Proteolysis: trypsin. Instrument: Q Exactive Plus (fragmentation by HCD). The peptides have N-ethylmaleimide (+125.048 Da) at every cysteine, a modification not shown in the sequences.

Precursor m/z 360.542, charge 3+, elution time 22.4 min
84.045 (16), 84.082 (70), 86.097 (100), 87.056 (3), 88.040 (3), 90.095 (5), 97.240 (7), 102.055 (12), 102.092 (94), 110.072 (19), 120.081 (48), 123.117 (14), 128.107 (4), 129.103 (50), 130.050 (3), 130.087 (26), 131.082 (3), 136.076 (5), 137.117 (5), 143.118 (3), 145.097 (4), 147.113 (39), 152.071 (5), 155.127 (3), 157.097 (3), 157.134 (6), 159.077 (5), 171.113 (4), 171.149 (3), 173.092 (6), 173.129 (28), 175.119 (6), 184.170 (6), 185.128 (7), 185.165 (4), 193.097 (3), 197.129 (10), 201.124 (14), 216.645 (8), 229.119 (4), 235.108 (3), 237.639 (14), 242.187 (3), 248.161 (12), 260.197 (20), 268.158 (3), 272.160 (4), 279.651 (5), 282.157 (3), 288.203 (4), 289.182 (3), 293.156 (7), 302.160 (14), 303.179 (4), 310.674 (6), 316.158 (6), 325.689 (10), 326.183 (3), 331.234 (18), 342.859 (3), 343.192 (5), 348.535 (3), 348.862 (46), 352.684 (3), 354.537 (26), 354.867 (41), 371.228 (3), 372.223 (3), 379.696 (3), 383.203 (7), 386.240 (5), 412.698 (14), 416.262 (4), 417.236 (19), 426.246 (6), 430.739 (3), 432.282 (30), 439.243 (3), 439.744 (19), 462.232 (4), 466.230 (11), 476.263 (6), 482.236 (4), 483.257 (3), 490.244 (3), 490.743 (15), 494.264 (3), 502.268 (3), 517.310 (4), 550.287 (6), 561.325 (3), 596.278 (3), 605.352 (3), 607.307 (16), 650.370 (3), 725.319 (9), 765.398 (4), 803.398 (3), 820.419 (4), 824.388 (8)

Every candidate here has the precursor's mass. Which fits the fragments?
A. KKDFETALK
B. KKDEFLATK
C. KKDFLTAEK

Which one? A, KKDFETALK.

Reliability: 0.99
Peak labels:
immonium E-H2O: 84.05
immonium K-NH3: 84.08
immonium L/I: 86.10
immonium D: 88.04
immonium E: 102.06
immonium F: 120.08
b2++: 129.10
y1-NH3: 130.09
y1: 147.11
y4++: 216.65
y2-H2O: 242.19
y2: 260.20
y5-H2O++: 272.16
b5-NH3++: 316.16
y3: 331.23
parent-H2O+++: 354.54
parent-NH3+++: 354.87
b3: 372.22
y4: 432.28
y8++: 476.26
b4-NH3: 502.27
y5: 561.33
b7-NH3: 803.40
b7: 820.42